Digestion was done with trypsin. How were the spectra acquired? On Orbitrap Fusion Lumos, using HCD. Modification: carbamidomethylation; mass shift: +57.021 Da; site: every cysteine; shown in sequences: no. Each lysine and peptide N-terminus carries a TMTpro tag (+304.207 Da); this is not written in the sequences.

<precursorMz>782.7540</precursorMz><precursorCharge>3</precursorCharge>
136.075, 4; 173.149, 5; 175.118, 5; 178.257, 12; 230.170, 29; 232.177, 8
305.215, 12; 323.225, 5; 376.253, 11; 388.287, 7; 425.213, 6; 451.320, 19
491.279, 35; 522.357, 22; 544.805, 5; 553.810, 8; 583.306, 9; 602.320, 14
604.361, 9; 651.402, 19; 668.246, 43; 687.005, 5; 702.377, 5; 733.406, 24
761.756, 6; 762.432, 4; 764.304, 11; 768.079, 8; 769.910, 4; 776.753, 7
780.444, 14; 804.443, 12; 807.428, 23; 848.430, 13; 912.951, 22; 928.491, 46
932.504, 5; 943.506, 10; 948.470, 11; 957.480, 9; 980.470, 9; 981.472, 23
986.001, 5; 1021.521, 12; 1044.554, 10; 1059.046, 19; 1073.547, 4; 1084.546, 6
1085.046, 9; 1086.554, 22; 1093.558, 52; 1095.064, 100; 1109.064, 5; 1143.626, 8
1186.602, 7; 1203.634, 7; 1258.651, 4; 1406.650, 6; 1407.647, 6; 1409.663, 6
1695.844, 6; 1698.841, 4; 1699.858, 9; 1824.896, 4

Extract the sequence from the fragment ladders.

The precursor appears at m/z 782.7540 with charge 3+; its neutral mass is 2345.240 Da.

y ladder, read from the C-terminal end, beginning with water plus a proton (19.018):
y1 451.320: +432.302 = K(+304.21)
y2 522.357: +71.037 = A
y3 651.402: +129.045 = E
y4 780.444: +129.042 = E
y5 943.506: +163.062 = Y
y6 1044.554: +101.048 = T
y7 1143.626: +99.072 = V
y8 1258.651: +115.025 = D
What is left from the last y ion to MH+: 1087.60 = residues left unassigned

Beginning at a proton (1.007), read the b ions from the N-terminus:
b1 376.253: +375.246 = A with the terminal +304.21
b2 491.279: +115.026 = D
b3 604.361: +113.082 = L/I
b4 733.406: +129.045 = E
b5 804.443: +71.037 = A
b6 932.504: +128.061 = Q
b8 1203.634: +271.130 = tentatively D + R, order unknown
b ion 1695.844: +492.210 = residues left unassigned
b ion 1824.896: +129.052 = E
What is left from the last b ion to MH+ less water: 503.34 = tentatively A + K(+304.21), order unknown

b 932.504 plus y 1258.651 differs from the neutral mass plus two protons by 156.10 = R

The peptide comes out as ADLEAQRDVTYEEAK, calculated mass 2345.236 Da. The masses do not tell L from I, so that choice is not read from the ladders.

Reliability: 0.99
Ion assignments: 136.075 = immonium Y | 305.215 = tag ion | 376.253 = b1 | 451.320 = y1 | 491.279 = b2 | 522.357 = y2 | 544.805 = b7++ | 602.320 = b8++ | 604.361 = b3 | 651.402 = y3 | 702.377 = b10++ | 733.406 = b4 | 762.432 = y4-H2O | 776.753 = prec-H2O+++ | 780.444 = y4 | 804.443 = b5 | 807.428 = y11++ | 848.430 = b12++ | 912.951 = b13++ | 928.491 = y13++ | 932.504 = b6 | 943.506 = y5 | 948.470 = b14++ | 986.001 = y14++ | 1044.554 = y6 | 1143.626 = y7 | 1186.602 = b8-NH3 | 1203.634 = b8 | 1258.651 = y8 | 1695.844 = b12 | 1824.896 = b13